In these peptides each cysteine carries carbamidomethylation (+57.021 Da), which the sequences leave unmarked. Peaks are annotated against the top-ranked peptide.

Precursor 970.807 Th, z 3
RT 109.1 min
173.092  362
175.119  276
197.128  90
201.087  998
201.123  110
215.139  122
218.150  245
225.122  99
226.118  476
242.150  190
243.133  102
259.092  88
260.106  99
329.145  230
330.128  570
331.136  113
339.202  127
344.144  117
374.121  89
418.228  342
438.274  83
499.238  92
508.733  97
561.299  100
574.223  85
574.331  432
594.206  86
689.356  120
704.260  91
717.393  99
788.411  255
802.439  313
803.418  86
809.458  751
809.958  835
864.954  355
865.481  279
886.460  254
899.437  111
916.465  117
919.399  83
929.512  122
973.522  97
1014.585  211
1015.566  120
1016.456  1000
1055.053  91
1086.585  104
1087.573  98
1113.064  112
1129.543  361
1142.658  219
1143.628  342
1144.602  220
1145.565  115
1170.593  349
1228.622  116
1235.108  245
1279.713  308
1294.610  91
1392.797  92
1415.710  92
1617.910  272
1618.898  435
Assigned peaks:
* 175.119 = y1 +R
* 574.331 = y5
* 689.356 = y6 +D
* 802.439 = y7 +L
* 1014.585 = y9 +LV
* 1142.658 = y10 +Q
* 1279.713 = y11 +H
* 1392.797 = y12 +L
* 1617.910 = y15 +PGA
* 809.458 = y15²⁺
* 973.522 = y18²⁺ +AEQ
* 1055.053 = y19²⁺ +Y
* 201.087 = b2 +AE
* 330.128 = b3 +E
* 173.092 = a2
* 226.118 = internal PGA
* 242.150 = internal GAL
* 329.145 = internal AEQ
* 339.202 = internal PGAL
* 809.958 = y15²⁺+i
Putative peptide: AEELEDDYAEQPGALHQLVLDNVSVR [secure, 99%]
Mods: none | Molecular formula: C125H196N34O46 | Explained intensity: 47% | Source protein: ABC transporter, ATP-binding/permease protein (SPO1995, Q5LRX6) | Position in protein: 317-342 | Protein's organism: Ruegeria pomeroyi

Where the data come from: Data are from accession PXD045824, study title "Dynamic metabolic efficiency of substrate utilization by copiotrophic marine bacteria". The study covers Alteromonas macleodii and Ruegeria pomeroyi DSS-3. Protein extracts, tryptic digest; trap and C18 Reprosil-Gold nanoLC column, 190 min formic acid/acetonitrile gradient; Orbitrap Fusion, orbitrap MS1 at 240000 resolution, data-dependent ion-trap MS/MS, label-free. The proteins underwent trypsin digestion. MS instrument: Orbitrap Fusion.